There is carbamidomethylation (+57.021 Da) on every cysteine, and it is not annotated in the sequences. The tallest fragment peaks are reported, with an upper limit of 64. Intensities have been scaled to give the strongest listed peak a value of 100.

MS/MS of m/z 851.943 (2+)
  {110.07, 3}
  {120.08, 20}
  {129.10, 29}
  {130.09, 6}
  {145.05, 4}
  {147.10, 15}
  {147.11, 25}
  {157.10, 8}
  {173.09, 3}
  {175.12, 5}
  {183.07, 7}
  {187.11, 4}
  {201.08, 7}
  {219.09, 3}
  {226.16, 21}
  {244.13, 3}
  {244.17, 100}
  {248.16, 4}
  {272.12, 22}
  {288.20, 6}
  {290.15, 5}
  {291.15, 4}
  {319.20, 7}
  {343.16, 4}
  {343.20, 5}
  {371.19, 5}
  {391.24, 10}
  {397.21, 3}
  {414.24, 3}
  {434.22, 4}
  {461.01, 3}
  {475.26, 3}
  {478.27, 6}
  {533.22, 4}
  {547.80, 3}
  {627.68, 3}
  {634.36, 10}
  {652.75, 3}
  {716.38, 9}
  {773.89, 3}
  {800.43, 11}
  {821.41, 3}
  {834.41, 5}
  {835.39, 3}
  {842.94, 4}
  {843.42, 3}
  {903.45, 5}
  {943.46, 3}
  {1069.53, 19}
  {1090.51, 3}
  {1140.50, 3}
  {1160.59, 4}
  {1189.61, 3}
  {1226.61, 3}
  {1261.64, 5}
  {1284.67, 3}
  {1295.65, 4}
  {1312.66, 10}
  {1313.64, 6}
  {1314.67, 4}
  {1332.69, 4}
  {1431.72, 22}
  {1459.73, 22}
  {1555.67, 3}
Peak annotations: 244.17 is y(2), 129.10 is a(2), 147.11 is y(1), 1431.72 is a(15), 272.12 is b(3), 1459.73 is b(15), 226.16 is y(2)-18, 120.08 is imm(F), 1069.53 is b(11), 800.43 is b(8), 1312.66 is b(14), 391.24 is y(3), 634.36 is y(6), 716.38 is y(14)^2, 157.10 is b(2), 478.27 is y(4), 130.09 is y(1)-17, 903.45 is y(9), 343.20 is a(4), 1261.64 is y(12), 371.19 is b(4), 187.11 is int VS, 1332.69 is y(13), 1160.59 is y(11), 842.94 is parent-18^2, 1314.67 is y(13)-18, 1295.65 is b(14)-17, 244.13 is a(3), 843.42 is parent-17^2, 173.09 is int AT, 773.89 is y(15)^2
Best hit: GVDVATTRPGDGVSFPK - almost certain
Modified residues: none; Calculated mass: 1701.8686 Da; Share of listed intensity explained: 75%; Bond coverage: 11 of 16; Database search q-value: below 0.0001; Neutral mass: 1701.871 Da; Residues the ladder does not order: G1-V2, T7-R8, P9-D11, G12-V13

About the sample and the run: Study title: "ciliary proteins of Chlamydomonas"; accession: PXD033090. Sample organism: Chlamydomonas reinhardtii. Conditions of this sample: strain: 21gr (CC-1690, mt+); genotype: wild type; material: cilia. Enzymatic digestion was performed using trypsin. The peptide ions were fragmented by HCD; the mass spectrometer was Q Exactive HF.